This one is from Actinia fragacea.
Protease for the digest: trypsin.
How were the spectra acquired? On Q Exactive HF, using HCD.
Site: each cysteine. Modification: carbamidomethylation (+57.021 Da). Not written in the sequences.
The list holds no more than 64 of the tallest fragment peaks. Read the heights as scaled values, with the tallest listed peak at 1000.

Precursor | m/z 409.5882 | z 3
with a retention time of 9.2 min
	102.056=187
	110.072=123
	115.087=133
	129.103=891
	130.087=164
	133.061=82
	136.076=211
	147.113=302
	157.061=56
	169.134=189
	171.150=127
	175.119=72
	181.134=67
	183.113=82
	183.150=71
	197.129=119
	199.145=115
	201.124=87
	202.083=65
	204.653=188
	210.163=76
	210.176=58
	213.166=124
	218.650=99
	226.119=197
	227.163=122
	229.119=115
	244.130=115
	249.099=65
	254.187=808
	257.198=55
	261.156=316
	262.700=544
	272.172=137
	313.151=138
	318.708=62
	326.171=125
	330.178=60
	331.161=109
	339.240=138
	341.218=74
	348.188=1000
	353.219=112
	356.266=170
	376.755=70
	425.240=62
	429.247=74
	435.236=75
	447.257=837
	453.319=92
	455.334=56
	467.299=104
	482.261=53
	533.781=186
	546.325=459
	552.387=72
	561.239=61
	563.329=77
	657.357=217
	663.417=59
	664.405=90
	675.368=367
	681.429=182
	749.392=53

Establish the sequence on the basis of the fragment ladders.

The precursor is at m/z 409.5882, its charge is 3+, and its neutral mass is 1225.743 Da.

The y-ion series, read from the C-terminus, with a start of 19.018 (water plus a proton):
y1 147.113: +128.095 = K
y2 261.156: +114.043 = N
y3 348.188: +87.032 = S
y4 447.257: +99.069 = V
y5 546.325: +99.068 = V
y6 675.368: +129.043 = E
MH+ minus the last y ion: 551.38 = a stretch of undetermined residues

The b ions, taken from the N-terminus, build up from a proton (1.007):
b2 257.198: +256.191 = perhaps K + K
b3 356.266: +99.068 = V
b4 453.319: +97.053 = P
b5 552.387: +99.068 = V
b6 681.429: +129.042 = E

That gives [gap 256.191]VPVEVVSNK; these steps do not settle the rest.

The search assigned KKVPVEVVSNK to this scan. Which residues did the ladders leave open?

- KK: calculated 256.190, observed 256.191
The peptide's calculated mass is 1225.739 Da.

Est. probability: 99%
Marked peaks:
348.188 y3
129.103 b2++
447.257 y4
546.325 y5
675.368 y6
261.156 y2
147.113 y1
657.357 y6-H2O
169.134 int(VP-CO)
102.056 immonium E
681.429 b6
356.266 b3
130.087 y1-NH3
339.240 b3-NH3
171.150 int(VV-CO)
326.171 int(PVE)
227.163 b4++
197.129 int(VP)
229.119 int(VE)
199.145 int(VV)
244.130 y2-NH3
331.161 y3-NH3
218.650 b4-NH3++
453.319 b4
664.405 b6-NH3
201.124 int(VE-CO)
429.247 y4-H2O
341.218 b6++
552.387 b5
202.083 int(SN)
425.240 int(VPVE)
330.178 y3-H2O
663.417 b6-H2O
257.198 b2